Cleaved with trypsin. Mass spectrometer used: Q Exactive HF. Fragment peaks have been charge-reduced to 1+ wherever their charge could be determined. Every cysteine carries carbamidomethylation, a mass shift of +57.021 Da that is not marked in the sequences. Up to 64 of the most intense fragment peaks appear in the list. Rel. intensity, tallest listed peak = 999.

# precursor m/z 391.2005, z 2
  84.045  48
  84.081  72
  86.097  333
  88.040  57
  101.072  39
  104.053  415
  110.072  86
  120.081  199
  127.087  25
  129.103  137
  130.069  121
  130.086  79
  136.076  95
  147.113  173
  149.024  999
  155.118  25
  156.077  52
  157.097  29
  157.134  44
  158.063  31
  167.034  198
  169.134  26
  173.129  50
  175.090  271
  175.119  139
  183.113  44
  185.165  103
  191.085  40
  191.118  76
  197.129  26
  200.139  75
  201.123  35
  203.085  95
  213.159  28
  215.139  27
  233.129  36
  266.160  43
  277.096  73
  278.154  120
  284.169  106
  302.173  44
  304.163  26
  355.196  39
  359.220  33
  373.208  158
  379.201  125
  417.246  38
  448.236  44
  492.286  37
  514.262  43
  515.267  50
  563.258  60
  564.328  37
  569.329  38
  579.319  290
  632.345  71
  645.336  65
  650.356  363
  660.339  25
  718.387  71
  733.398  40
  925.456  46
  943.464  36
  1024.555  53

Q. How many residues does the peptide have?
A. Peptide length = 7 residues.

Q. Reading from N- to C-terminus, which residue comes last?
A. Lysine (K)

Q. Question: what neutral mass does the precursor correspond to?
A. 780.386 Da. Working: subtract the proton mass 1.00728 from the m/z, then multiply by 2.

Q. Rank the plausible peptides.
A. MASLTMK
Probability: 0.99

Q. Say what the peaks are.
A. imm. K-NH3 = 84.081, imm. L/I = 86.097, imm. M = 104.053, y1-H2O = 129.103, y1-NH3 = 130.086, y1 = 147.113, a2 = 175.090, b2 = 203.085, y2 = 278.154, internal-SLT = 302.173, internal-ASLT = 373.208, y3 = 379.201, y4 = 492.286, y5 = 579.319, y6-H2O = 632.345, y6 = 650.356